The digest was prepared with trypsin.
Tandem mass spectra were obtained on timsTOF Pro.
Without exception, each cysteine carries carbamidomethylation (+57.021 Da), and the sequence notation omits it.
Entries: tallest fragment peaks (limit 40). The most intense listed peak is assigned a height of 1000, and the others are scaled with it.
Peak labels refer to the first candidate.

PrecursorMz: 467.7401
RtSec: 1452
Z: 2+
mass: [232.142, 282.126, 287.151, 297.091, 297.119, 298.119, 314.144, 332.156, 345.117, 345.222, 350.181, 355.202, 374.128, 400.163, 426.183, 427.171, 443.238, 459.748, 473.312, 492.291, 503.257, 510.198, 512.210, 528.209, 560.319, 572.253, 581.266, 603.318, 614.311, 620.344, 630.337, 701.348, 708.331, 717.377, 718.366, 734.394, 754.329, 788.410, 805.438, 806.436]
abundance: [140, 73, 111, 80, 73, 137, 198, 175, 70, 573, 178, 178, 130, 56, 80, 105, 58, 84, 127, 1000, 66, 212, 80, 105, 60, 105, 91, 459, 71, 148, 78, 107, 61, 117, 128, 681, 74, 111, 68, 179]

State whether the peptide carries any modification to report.
No modifications to list.

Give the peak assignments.
- y(2) +GR, 232.142
- y(3) +L, 345.222
- y(4) +F, 492.291
- y(5) +Q, 620.344
- y(6) +N, 734.394
- y(7) +A, 805.438
- y(5)-NH3, 603.318
- y(6)-NH3, 717.377
- y(7)-NH3, 788.410
- b(3)-H2O, 297.119
- b(5)-H2O, 572.253
- ANQ internal, 314.144
- NQFL internal, 503.257

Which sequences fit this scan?
EANQFLGR
Estimated confidence: secure, 99%

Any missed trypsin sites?
None present.